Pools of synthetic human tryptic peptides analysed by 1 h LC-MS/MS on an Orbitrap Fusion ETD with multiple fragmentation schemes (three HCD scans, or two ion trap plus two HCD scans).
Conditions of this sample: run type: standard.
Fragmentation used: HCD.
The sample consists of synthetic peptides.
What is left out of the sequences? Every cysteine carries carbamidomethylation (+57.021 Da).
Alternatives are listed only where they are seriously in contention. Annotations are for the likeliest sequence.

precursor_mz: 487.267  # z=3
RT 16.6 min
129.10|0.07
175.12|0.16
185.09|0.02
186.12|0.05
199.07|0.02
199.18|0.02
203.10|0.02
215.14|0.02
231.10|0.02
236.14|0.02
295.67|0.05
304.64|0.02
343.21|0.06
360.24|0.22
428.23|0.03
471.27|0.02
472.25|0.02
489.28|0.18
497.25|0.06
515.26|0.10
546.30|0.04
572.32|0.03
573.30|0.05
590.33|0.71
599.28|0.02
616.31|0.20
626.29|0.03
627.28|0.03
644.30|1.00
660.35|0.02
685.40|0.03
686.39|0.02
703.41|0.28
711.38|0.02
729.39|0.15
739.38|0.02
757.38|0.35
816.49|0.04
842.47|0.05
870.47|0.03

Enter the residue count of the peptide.
Peptide length = 13 residues.

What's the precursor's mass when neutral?
1458.779 Da. Working: subtract the proton mass 1.00728 from the m/z, then multiply by 3.

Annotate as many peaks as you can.
y1 = 175.12, PS internal = 185.09, GK internal = 186.12, TE-CO internal = 203.10, IT internal = 215.14, TE internal = 231.10, y4-H2O^2+ = 236.14, y5^2+ = 295.67, y3-NH3 = 343.21, y3 = 360.24, b4 = 428.23, y4-H2O = 471.27, y4-NH3 = 472.25, y4 = 489.28, b5-H2O = 497.25, b5 = 515.26, y5-H2O = 572.32, y5-NH3 = 573.30, y5 = 590.33, a6 = 616.31, b6-H2O = 626.29, b6-NH3 = 627.28, b6 = 644.30, y6-H2O = 685.40, y6 = 703.41, a7 = 729.39, b7-H2O = 739.38, b7 = 757.38, y7 = 816.49, a8 = 842.47, b8 = 870.47

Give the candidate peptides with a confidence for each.
RPSSSEIITEGKR
Match confidence: very high, 99%

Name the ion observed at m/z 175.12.
That's y1 at m/z 175.12, in other words the last residue (R), charge 1+.

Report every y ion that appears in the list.
y1, y3, y4, y5, y6 and y7.